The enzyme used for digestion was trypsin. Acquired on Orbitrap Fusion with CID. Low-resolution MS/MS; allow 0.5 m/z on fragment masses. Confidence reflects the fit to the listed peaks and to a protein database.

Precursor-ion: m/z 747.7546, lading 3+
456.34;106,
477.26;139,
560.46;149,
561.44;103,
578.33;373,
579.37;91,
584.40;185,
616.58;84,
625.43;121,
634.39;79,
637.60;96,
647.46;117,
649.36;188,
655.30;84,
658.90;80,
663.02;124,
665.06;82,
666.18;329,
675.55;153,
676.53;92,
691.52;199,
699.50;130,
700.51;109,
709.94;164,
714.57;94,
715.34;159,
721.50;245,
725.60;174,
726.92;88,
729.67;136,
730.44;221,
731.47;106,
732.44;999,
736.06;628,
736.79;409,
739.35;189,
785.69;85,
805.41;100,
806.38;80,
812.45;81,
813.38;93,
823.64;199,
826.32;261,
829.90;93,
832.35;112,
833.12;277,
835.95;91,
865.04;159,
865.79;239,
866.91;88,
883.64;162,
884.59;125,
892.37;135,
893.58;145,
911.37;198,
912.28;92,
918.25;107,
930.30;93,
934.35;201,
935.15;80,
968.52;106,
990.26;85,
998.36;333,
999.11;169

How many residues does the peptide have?
It has 21 residues.

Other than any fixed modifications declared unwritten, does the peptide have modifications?
No.

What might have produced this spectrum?
VFGATDGHKFVNGVLDKLAPR
Probability correct: 99%

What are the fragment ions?
y4 456.34
y5 584.40
b12^2 637.60
y12^2 665.06
b13^2 666.18
y6 699.50
b14^2 715.34
y7 812.45
y15^2 826.32
y16^2 883.64
b17^2 or y8-H2O 893.58
y8 911.37
y8 M+1 912.28
y17^2 934.35
y9 968.52
y19^2 998.36

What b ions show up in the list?
b12, b13 and b14.

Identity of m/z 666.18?
Ion b13^2 is the peak at m/z 666.18: the first 13 residues (VFGATDGHKFVNG), charge 2+.

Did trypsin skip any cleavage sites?
Yes, 2; the enzyme did not cut after K9 and K17.

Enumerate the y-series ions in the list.
y4, y5, y6, y7, y8, y9, y12, y15, y16, y17 and y19.